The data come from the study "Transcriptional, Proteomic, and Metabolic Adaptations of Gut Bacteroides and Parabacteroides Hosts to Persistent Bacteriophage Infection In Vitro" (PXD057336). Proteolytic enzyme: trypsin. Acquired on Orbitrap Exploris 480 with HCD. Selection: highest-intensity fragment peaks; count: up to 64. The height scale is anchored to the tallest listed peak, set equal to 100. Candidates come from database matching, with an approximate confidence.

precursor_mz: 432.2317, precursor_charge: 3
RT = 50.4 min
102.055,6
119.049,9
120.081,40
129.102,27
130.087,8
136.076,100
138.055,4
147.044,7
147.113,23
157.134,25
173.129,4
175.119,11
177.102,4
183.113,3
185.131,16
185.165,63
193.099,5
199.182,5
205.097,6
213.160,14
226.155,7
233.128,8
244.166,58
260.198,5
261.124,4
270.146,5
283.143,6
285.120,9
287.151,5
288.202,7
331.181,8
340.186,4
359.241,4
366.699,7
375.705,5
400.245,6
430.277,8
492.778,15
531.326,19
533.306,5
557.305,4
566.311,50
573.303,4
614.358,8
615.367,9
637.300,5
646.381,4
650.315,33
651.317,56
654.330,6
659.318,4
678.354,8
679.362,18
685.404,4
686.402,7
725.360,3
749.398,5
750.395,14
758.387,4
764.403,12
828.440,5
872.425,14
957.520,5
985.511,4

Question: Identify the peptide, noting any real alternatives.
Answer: YFRPEEVNIK
Assignment confidence: near certain, 99%
Other possibilities: nothing close

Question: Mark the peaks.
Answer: y1+ = 147.113 | y2+ = 260.198 | y7+ = 828.440 | y8++ = 492.778 | y9++ = 566.311 | y1-H2O+ = 129.102 | y1-NH3+ = 130.087 | y9-H2O++ = 557.305 | a2+ = 283.143 | immonium E = 102.055 | immonium F = 120.081 | immonium Y = 136.076

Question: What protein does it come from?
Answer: V-type ATP synthase subunit B (BT_1298, Q8A876, Bacteroides thetaiotaomicron), residues 420 to 429; it is shared, with other genes numbering 9.

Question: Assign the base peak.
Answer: The peak at m/z 136.076 comes from immonium Y, that is, the immonium ion of tyrosine.